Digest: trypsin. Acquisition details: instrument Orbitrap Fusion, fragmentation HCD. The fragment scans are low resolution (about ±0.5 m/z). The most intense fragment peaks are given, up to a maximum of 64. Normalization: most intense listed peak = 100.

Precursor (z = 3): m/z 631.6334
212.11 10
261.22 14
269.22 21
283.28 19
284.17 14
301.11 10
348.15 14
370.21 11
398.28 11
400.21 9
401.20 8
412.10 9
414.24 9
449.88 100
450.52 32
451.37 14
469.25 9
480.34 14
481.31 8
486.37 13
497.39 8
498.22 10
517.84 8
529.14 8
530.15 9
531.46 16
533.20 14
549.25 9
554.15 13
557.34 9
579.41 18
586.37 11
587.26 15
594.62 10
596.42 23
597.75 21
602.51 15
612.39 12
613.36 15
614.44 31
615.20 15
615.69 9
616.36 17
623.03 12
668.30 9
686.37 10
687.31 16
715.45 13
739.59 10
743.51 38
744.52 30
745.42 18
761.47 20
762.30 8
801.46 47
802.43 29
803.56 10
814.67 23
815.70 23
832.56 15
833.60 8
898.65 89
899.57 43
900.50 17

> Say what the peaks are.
{"y2+": 269.22, "y3+": 398.28, "y5+": 616.36, "y6+": 687.31, "y8+": 801.46, "y9+": 898.65, "y9++": 449.88, "y10++": 531.46, "b4+": 414.24, "b6+": 614.44, "b7+": 761.47, "b8+": 832.56, "b6-H2O+": 596.42, "b7-H2O+": 743.51, "a6+": 586.37, "b7+ M+1": 762.30, "y8+ M+1": 802.43, "b8+ M+1": 833.60, "y9+ M+1": 899.57}

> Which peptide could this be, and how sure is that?
QGVETVFAYPGGASMEIH
Assignment confidence: very strong